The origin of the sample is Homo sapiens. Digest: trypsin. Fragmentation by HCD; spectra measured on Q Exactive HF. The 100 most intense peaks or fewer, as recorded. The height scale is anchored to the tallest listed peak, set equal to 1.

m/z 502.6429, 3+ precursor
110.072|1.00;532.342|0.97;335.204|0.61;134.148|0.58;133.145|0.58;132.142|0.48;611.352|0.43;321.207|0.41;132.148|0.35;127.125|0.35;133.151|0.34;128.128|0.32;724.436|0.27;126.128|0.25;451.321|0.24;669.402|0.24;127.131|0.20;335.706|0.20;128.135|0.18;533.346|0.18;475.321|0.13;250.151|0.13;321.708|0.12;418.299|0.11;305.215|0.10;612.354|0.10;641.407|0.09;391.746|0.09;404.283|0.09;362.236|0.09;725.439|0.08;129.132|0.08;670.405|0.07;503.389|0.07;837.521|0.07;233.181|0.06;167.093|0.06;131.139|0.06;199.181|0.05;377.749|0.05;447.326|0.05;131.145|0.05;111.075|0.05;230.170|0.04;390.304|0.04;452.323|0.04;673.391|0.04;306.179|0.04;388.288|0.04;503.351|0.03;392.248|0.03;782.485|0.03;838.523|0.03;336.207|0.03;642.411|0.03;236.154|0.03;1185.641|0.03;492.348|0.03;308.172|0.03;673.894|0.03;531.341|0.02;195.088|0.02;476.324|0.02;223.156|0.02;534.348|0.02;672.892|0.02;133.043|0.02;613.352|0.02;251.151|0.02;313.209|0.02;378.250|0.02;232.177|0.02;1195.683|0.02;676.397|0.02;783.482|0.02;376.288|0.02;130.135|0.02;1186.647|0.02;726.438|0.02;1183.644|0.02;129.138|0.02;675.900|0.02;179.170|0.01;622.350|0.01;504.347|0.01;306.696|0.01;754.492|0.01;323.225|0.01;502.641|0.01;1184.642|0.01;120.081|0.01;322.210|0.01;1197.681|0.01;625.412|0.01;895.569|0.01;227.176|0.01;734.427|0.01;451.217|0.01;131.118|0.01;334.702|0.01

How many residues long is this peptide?
Its length is 8 residues.

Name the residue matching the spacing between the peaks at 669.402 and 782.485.
The observed gap, 113.083, agrees with the residue mass of leucine or isoleucine (L/I), 113.084.

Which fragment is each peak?
mz,ion
451.321,y1
611.352,y2
306.179,y2^2
724.436,y3
837.521,y4
362.236,b1
475.321,b2
532.342,b3
669.402,b4
335.204,b4^2
782.485,b5
391.746,b5^2
895.569,b6
447.326,a2
504.347,a3
641.407,a4
754.492,a5
502.641,prec^3
167.093,int(GH-28)
195.088,int(GH)
199.181,int(LL-28)
223.156,int(HL-28)
227.176,int(LL)
251.151,int(HL)
308.172,int(IGH)
110.072,Imm-H
133.043,Imm-C(cam)
305.215,cleaved tag
126.128,reporter ion
127.125,reporter ion
127.131,reporter ion
128.128,reporter ion
128.135,reporter ion
129.132,reporter ion
129.138,reporter ion
130.135,reporter ion
131.139,reporter ion
131.145,reporter ion
132.142,reporter ion
132.148,reporter ion
133.145,reporter ion
133.151,reporter ion
134.148,reporter ion
111.075,Imm-H 13C
335.706,b4^2 13C
336.207,b4^2 13C2
392.248,b5^2 13C
452.323,y1 13C
476.324,b2 13C
533.346,b3 13C
534.348,b3 13C2
612.354,y2 13C
613.352,y2 13C2
642.411,a4 13C
670.405,b4 13C
725.439,y3 13C
726.438,y3 13C2
783.482,b5 13C
838.523,y4 13C

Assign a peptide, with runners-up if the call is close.
- [TMTpro]-GIGHLLC[Carbamidomethyl]K[TMTpro]: confident, 99%

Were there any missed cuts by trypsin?
None present.

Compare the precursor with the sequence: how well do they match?
The theoretical value, m/z 502.6421, yields a relative error of +1.6 ppm.

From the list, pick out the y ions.
y1, y2, y3 and y4.